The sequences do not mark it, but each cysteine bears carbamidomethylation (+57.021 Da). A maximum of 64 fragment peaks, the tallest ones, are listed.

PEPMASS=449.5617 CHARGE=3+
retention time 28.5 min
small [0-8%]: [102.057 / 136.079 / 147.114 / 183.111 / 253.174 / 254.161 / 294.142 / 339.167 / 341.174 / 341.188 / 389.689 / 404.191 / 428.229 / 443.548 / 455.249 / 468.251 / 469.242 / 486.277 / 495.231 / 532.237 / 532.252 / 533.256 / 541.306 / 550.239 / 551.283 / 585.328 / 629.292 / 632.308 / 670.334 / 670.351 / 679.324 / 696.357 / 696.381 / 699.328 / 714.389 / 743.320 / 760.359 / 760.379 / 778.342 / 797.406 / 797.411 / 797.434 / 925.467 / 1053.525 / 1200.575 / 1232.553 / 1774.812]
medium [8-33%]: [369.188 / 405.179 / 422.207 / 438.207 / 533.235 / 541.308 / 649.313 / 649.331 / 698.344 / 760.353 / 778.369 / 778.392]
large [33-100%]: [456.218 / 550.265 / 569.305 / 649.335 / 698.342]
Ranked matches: {"RPDSIEVQQM[Oxidation]K": 0.99}
Elemental formula: C55H95N17O20S | Calculated monoisotopic mass: 1345.6660 Da | Intensity explained: 56% | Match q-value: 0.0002
Labelled peaks:
m/z 147.114: y1
m/z 254.161: b2
m/z 341.188: a3
m/z 369.188: b3
m/z 389.689: y6(2+)
m/z 405.179: y3-17
m/z 422.207: y3
m/z 428.229: p-64(3+)
m/z 438.207: b4-18
m/z 456.218: b4
m/z 532.252: y4-18
m/z 533.235: y4-17
m/z 541.308: a5
m/z 550.265: y4
m/z 551.283: b5-18
m/z 569.305: b5
m/z 632.308: y5-17
m/z 649.335: y5
m/z 670.351: a6
m/z 698.344: b6
m/z 760.359: y6-18
m/z 778.369: y6
m/z 797.411: b7
m/z 925.467: b8
m/z 1053.525: b9
m/z 1200.575: b10

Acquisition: Material from Fasciola hepatica was analysed. The sample: material: extracellular vesicles from excretory-secretory products; time: adult stage, 5 h culture; extract: gravity flow dialysis isolation. The sample was digested using trypsin.